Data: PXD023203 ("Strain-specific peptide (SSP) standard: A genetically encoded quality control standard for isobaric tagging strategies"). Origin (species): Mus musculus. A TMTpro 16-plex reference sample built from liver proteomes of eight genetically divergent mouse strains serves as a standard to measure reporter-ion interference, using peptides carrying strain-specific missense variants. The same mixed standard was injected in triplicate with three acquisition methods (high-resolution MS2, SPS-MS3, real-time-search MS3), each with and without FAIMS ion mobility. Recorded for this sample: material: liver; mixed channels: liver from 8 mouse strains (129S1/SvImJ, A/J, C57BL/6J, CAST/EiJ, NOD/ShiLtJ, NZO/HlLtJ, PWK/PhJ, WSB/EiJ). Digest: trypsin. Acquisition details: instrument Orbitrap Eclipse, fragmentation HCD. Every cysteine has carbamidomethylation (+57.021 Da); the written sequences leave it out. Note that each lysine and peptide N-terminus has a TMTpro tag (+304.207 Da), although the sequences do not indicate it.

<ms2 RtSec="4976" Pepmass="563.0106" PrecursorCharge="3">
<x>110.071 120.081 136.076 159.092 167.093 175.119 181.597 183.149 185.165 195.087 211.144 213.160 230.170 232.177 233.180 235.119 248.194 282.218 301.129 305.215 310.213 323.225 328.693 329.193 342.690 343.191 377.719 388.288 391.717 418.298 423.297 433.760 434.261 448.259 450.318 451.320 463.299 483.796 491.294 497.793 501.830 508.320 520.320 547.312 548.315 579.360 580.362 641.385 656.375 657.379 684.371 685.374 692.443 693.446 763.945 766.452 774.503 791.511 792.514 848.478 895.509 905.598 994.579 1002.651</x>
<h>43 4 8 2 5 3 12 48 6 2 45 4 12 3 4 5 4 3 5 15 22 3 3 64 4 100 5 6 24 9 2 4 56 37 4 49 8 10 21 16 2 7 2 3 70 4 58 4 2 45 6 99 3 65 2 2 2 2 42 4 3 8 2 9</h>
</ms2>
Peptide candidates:
* WGHPLVIEK	99%
Mods: only the fixed ones
Elemental formula: C68[13C]14H129N15[15N]4O18
Monoisotopic mass: 1686.0114 Da
Error: -0.9 ppm
Explained intensity: 77%
Backbone bonds with an ion: 8 of 8
Source protein: Acyl-CoA dehydrogenase family member 11 (Acad11, Q80XL6)
Location: 414-422
Marked peaks:
imm(H) 110.071
imm(W) 159.092
internal GH-CO 167.093
internal PL-CO 183.149
internal LV-CO 185.165
internal GH 195.087
internal PL 211.144
internal LV 213.160
internal HP 235.119
intact tag 305.215
internal PLV 310.213
b3++ 343.191
b4++ 391.717
internal PLVI 423.297
b5++ 448.259
y1 451.320
a1 463.299
b1 491.294
b6++ 497.793
y6++ 501.830
a2 520.320
b2 548.315
y2 580.362
a3 657.379
b3 685.374
y3 693.446
y4-H2O 774.503
y4 792.514
b5 895.509
y5 905.598
b6 994.579
y6 1002.651